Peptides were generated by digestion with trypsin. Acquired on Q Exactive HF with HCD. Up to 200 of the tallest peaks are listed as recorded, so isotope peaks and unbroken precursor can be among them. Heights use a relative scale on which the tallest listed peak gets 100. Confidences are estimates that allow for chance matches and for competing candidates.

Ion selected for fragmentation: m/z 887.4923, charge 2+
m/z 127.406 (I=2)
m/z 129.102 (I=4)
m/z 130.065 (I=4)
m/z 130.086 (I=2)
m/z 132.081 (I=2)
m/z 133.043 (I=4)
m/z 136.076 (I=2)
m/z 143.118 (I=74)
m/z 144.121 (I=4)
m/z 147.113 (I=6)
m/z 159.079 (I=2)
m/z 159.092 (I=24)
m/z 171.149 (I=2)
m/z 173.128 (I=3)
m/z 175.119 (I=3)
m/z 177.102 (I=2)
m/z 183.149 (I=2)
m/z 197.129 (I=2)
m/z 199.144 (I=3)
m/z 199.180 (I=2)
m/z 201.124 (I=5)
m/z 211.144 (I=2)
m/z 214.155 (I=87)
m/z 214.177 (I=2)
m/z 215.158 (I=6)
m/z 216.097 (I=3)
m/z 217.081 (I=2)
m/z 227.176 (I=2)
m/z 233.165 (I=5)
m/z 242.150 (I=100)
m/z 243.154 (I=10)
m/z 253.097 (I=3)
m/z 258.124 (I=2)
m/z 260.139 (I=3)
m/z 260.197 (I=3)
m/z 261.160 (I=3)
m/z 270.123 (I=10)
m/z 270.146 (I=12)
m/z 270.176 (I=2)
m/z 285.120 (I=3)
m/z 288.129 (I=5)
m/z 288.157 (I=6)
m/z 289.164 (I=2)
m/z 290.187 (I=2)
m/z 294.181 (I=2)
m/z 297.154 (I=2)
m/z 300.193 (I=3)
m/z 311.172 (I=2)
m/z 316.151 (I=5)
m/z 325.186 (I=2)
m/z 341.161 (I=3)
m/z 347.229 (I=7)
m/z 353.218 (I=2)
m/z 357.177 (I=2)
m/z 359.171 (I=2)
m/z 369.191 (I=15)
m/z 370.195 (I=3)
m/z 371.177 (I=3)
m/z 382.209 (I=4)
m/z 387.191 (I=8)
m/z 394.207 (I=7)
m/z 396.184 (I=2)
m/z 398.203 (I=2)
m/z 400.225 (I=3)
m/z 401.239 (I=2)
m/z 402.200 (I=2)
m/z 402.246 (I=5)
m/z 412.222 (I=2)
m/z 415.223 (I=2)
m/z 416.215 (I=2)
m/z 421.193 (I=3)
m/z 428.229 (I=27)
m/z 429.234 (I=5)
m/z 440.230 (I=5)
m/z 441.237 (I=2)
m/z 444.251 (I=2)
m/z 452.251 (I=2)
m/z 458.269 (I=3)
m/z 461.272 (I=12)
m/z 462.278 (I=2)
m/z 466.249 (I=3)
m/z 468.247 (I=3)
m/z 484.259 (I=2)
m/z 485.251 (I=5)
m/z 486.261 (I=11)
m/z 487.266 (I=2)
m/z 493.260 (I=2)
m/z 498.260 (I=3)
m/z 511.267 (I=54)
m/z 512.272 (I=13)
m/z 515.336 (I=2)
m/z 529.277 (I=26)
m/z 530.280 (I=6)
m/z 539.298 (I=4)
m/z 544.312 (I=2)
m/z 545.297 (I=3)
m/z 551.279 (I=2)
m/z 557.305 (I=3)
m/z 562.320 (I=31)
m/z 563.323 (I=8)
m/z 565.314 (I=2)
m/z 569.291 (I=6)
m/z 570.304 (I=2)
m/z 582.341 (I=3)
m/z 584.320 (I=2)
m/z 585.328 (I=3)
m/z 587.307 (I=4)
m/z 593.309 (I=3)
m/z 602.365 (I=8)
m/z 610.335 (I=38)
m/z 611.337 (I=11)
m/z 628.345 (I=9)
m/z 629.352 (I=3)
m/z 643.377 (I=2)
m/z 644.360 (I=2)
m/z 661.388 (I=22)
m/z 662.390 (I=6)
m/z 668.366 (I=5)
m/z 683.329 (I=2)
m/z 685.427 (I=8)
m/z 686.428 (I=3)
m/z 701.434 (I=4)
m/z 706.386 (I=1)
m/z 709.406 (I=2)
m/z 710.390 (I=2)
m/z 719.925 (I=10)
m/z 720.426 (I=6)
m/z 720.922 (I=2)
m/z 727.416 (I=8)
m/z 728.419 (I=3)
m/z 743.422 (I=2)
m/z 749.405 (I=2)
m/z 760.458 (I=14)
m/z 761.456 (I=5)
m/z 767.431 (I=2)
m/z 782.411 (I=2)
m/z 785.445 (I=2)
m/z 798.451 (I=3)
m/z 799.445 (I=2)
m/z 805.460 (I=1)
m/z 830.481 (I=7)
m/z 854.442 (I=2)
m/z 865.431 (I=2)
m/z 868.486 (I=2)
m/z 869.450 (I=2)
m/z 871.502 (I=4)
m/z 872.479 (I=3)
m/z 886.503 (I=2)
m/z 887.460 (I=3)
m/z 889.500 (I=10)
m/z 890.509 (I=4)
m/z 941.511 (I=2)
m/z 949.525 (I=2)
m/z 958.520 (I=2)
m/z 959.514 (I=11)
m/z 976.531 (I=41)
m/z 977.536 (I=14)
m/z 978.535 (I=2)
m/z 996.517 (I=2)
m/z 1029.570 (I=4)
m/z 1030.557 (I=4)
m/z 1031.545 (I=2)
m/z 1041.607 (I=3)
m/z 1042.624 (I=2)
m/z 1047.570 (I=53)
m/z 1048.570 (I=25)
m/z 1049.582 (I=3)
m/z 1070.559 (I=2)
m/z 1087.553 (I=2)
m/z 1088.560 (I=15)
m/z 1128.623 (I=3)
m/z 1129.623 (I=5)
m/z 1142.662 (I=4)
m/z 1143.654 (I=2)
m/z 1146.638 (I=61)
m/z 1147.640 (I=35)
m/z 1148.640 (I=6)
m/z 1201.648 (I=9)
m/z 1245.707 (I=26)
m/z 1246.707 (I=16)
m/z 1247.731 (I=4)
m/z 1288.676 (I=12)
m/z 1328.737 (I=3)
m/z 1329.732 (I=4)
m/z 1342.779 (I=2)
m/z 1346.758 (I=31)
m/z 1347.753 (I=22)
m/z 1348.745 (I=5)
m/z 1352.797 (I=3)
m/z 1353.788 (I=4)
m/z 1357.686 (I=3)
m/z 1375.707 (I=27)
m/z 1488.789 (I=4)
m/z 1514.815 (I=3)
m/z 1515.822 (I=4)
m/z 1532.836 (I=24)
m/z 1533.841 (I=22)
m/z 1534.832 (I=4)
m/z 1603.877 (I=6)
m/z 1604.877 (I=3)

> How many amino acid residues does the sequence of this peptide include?
16 residues.

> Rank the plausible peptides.
1) [Carbamidomethyl]-LAWTVVASEVVTNSLK | strong, 85%

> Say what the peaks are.
129.10 y1-H2O
130.09 y1-NH3
143.12 a1
144.12 a1 iso1
147.11 y1
159.08 internal AS
159.09 imm. W
171.15 internal VV-CO
173.13 internal TV-CO
199.14 internal VV
201.12 internal TV
214.16 a2
215.16 a2 iso1
216.10 internal TN
217.08 internal SE
242.15 b2
243.15 b2 iso1
258.12 internal AW
260.20 y2
300.19 internal TVV
316.15 internal SEV
341.16 internal AWT-H2O
347.23 y3
359.17 internal AWT
387.19 internal VASE
402.20 internal VTNS
416.22 internal TNSL
428.23 b3
429.23 internal EVVT
444.25 y4-NH3
461.27 y4
462.28 y4 iso1
511.27 b4-H2O
512.27 b4-H2O iso1
529.28 b4
530.28 b4 iso1
544.31 y5-H2O
545.30 y5-NH3
562.32 y5
563.32 y5 iso1
565.31 y11-NH3^2+
610.34 b5-H2O
611.34 b5-H2O iso1
628.35 b5
629.35 b5 iso1
643.38 y6-H2O
644.36 y6-NH3
661.39 y6
662.39 y6 iso1
709.41 b6-H2O
727.42 b6
728.42 b6 iso1
760.46 y7
761.46 y7 iso1
798.45 b7
872.48 y8-NH3
889.50 y8
890.51 y8 iso1
958.52 y9-H2O
959.51 y9-NH3
976.53 y9
977.54 y9 iso1
978.54 y9 iso2
996.52 b9-H2O
1047.57 y10
1048.57 y10 iso1
1049.58 y10 iso2
1128.62 y11-H2O
1146.64 y11
1147.64 y11 iso1
1148.64 y11 iso2
1245.71 y12
1246.71 y12 iso1
1328.74 y13-H2O
1329.73 y13-NH3
1346.76 y13
1347.75 y13 iso1
1532.84 y14
1533.84 y14 iso1
1534.83 y14 iso2
1603.88 y15
1604.88 y15 iso1